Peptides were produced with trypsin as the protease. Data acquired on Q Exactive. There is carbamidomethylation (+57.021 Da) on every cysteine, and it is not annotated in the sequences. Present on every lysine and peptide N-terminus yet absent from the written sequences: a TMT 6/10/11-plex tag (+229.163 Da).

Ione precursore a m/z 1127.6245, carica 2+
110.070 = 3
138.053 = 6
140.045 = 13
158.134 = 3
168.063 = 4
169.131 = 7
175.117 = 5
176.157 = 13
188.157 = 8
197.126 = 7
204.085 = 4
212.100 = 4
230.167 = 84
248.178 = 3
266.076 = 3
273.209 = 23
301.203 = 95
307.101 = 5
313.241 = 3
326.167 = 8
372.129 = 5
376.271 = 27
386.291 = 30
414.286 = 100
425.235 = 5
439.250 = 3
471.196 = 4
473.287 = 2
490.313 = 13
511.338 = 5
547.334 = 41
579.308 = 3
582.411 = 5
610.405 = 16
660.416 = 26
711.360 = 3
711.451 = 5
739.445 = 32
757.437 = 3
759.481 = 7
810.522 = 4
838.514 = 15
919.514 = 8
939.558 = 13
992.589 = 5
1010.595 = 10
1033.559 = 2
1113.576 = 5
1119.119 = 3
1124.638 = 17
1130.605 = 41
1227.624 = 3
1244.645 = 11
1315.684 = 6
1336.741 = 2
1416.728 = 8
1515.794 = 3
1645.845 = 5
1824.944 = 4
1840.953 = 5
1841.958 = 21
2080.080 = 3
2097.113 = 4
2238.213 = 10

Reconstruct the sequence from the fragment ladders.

The precursor ion at m/z 1127.6245 carries charge 2+, so its neutral mass is 2253.234 Da.

The y-ion series, read from the C-terminus, with a start of 19.018 (water plus a proton):
y1 376.271: +357.253 = K(+229.16)
y2 490.313: +114.042 = N
y3 547.334: +57.021 = G
y4 660.416: +113.082 = L/I
y5 759.481: +99.065 = V
y6 919.514: +160.033 = C(+57.02)
y7 1033.559: +114.045 = N
y8 1130.605: +97.046 = P
y9 1244.645: +114.040 = N
y10 1315.684: +71.039 = A
y11 1416.728: +101.044 = T
y12 1515.794: +99.066 = V
y ion 1840.953: +325.159 = unidentified residues
Step from the final y ion to the whole peptide (MH+): 413.29 = a mass that would fit A + L/I, after taking off the terminal +229.16

b ions in order from the N-terminus, measured from a proton (1.007):
b1 301.203: +300.196 = A with the terminal +229.16
b2 414.286: +113.083 = L/I
b3 511.338: +97.052 = P
b4 610.405: +99.067 = V
b5 739.445: +129.040 = E
b6 838.514: +99.069 = V
b7 939.558: +101.044 = T
b8 1010.595: +71.037 = A
b9 1124.638: +114.043 = N

We match the spectrum to ALPVEVTANPNCVLGNK, calculated mass 2253.256 Da. Caveat: nothing in these steps tells L from I.

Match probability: 99%
Peak identities: 414.286 (b2), 301.203 (b1), 230.167 (whole tag), 1130.605 (y8), 547.334 (y3), 739.445 (b5), 386.291 (a2), 376.271 (y1), 660.416 (y4), 273.209 (a1), 1124.638 (b9), 610.405 (b4), 838.514 (b6), 939.558 (b7), 490.313 (y2), 1244.645 (y9), 1010.595 (b8), 326.167 (PVE internal), 1416.728 (y11), 919.514 (y6), 197.126 (PV internal), 759.481 (y5), 169.131 (PV-CO internal), 1315.684 (y10), 511.338 (b3), 372.129 (PNC internal), 582.411 (a4), 425.235 (PVEV internal), 1840.953 (y15), 1113.576 (y8-NH3), 711.451 (a5), 992.589 (b8-H2O), 212.100 (NP internal), 471.196 (PNCV internal), 810.522 (a6), 1515.794 (y12), 1227.624 (y9-NH3), 439.250 (LPVE internal), 473.287 (y2-NH3), 1033.559 (y7)